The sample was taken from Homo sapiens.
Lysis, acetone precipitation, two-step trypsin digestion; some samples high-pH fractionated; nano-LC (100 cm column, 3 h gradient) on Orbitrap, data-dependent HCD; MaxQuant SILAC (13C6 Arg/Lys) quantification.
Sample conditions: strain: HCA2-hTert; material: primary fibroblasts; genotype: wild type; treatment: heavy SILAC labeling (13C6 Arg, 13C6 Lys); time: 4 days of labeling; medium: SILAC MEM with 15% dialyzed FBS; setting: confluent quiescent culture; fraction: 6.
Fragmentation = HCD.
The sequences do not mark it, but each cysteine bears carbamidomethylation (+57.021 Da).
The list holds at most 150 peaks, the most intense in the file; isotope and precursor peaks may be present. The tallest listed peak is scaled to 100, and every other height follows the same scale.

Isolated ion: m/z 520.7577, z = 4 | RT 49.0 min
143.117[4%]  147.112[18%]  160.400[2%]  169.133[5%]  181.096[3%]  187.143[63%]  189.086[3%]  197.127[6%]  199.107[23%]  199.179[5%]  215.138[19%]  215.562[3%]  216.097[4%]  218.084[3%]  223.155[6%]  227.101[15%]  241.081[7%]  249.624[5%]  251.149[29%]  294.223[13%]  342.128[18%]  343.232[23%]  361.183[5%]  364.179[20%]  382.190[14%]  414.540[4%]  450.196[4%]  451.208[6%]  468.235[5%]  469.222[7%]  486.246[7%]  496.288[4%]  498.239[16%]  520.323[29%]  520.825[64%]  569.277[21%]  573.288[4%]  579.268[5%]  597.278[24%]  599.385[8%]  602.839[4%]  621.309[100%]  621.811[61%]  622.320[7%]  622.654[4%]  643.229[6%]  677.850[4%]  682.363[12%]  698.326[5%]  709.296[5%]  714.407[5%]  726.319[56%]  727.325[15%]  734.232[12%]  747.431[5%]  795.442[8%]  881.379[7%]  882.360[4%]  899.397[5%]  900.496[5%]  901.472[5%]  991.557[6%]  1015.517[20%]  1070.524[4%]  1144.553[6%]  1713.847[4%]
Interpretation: HLMSQELPEDWDKQPVK
Estimated confidence: 99%
Could also be: none found
Modified residues: none; Bond coverage: 13 of 16; Source protein: Protein disulfide-isomerase (P4HB, P07237); Precursor neutral mass: 2079.002 Da
Fragment matches: 147.11 = y1, 343.23 = y3, 599.39 = y5, 714.41 = y6, 900.50 = y7, 1015.52 = y8, 1144.55 = y9, 621.31 = y10++, 414.54 = y10+++, 677.85 = y11++, 251.15 = b2, 382.19 = b3, 469.22 = b4, 597.28 = b5, 726.32 = b6, 364.18 = b3-H2O, 451.21 = b4-H2O, 579.27 = b5-H2O, 709.30 = b6-NH3, 223.16 = a2, 698.33 = a6, 169.13 = int(PV-CO), 197.13 = int(PV), 199.11 = int(PE-CO), 216.10 = int(SQ), 227.10 = int(PE), 342.13 = int(PED), 643.23 = int(PEDWD), 621.81 = y10++ iso1, 727.33 = b6 iso1